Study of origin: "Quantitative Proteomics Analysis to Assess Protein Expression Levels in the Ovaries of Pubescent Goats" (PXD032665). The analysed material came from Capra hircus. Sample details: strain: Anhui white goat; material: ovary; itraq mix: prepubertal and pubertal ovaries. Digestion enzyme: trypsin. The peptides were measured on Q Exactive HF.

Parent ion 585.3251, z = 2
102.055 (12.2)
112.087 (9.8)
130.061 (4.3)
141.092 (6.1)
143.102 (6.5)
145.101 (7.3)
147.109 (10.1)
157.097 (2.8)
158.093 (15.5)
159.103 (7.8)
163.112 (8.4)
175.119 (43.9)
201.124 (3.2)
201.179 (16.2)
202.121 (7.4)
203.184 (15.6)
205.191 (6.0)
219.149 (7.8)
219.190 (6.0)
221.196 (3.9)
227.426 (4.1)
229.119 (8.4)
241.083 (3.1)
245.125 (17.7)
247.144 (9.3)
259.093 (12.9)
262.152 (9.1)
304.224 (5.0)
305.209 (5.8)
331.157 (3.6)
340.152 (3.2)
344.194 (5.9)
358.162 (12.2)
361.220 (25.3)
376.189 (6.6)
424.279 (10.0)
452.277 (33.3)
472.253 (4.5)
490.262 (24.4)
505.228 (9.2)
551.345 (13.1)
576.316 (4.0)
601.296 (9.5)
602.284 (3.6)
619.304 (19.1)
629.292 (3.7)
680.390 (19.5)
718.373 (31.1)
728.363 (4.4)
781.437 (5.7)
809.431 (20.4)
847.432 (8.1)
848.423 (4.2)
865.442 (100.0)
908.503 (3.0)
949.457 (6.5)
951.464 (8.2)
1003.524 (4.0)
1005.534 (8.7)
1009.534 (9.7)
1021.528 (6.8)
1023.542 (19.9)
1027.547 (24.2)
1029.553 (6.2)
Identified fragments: 175.119 is y1 +R, 262.152 is y2 +S, 361.220 is y3 +V, 490.262 is y4 +E, 619.304 is y5 +E, 718.373 is y6 +V, 452.277 is b1 +[+304.2054]-F, 551.345 is b2 +V, 680.390 is b3 +E, 809.431 is b4 +E, 908.503 is b5 +V, 158.093 is y1-17, 245.125 is y2-17, 344.194 is y3-17, 472.253 is y4-18, 601.296 is y5-18, 602.284 is y5-17, 781.437 is a4, 576.316 is precursor-18^2+, 201.124 is VE-28 internal, 229.119 is VE internal, 241.083 is EE-18 internal, 259.093 is EE internal, 340.152 is VEE-18 internal, 358.162 is VEE internal, 102.055 is Imm-E, 112.087 is Imm-R-17
Top hit: [+304.2054]-FVEEVSR, probability 0.99
Formula: C45[13C]7H84N13[15N]O16
Calculated mass: 1168.6395 Da
Explained intensity: 49%
Protein's organism: Capra hircus
Residues whose order the peaks leave open: none